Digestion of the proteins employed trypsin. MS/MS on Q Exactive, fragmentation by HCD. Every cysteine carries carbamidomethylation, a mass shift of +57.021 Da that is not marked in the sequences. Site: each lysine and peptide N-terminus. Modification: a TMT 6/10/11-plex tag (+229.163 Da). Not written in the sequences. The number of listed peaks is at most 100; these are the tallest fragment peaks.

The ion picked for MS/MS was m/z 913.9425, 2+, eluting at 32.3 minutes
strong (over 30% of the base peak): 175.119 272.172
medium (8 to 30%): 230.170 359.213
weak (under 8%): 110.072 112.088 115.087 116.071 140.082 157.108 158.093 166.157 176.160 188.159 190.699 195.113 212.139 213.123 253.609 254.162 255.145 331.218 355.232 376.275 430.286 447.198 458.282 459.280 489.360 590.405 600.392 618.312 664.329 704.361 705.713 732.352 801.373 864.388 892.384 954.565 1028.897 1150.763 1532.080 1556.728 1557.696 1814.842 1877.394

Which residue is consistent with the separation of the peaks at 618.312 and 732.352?
Observed difference: 114.040. Matching residue: asparagine (N). Residue mass: 114.043.

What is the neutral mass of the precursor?
From (m/z − 1.00728) × 2 we get 1825.870 Da.

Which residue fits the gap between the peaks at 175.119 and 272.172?
The two peaks differ by 97.053; this matches proline (P), residue mass 97.053.

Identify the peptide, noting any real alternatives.
EVCNCPPLSGPDPR [very strong]

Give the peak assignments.
  112.088 immonium R-17
  157.108 y1-18
  158.093 y1-17
  175.119 y1
  195.113 internal-PP
  230.170 whole tag
  254.162 y2-18
  255.145 y2-17
  272.172 y2
  331.218 a1
  359.213 b1
  430.286 a2
  458.282 b2
  618.312 b3
  704.361 a4
  732.352 b4
  864.388 a5
  892.384 b5

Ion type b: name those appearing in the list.
b1, b2, b3, b4 and b5.

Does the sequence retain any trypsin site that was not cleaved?
Missed sites: 0.

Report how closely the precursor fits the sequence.
Referenced to the computed m/z of 913.9400, the error is +2.8 ppm.